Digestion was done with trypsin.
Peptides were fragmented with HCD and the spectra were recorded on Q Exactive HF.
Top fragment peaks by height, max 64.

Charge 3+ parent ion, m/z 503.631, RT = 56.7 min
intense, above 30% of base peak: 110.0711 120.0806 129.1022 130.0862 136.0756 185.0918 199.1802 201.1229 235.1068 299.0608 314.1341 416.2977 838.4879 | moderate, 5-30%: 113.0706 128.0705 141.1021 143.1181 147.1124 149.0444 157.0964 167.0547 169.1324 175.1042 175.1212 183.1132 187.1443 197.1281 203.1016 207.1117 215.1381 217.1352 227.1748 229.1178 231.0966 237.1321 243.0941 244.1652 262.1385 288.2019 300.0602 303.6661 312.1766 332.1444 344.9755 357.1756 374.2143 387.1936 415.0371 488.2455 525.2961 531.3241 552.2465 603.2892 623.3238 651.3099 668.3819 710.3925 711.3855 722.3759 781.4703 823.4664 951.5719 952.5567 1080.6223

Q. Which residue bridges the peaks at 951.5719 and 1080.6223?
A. Gap of 129.0504 observed, consistent with residue mass 129.0426 for glutamate (E).

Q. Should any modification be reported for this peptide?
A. No.

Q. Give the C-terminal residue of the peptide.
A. Lysine (K)

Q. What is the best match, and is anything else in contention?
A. ILTTEIGLHDLRK - near certain, 99%

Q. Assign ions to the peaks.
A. 147.1124 = y1, 416.2977 = y3, 531.3241 = y4, 668.3819 = y5, 781.4703 = y6, 838.4879 = y7, 951.5719 = y8, 1080.6223 = y9, 227.1748 = b2, 129.1022 = y1-H2O, 130.0862 = y1-NH3, 199.1802 = a2, 314.1341 = TTE-H2O internal, 332.1444 = TTE internal, 110.0711 = immonium H

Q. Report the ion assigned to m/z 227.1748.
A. m/z: 227.1748 | Ion: b2 | Description: the first 2 residues (IL), charge 1+

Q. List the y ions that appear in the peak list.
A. y1, y3, y4, y5, y6, y7, y8 and y9.

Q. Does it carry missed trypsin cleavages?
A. Missed cleavages: 1; C-terminal to R12.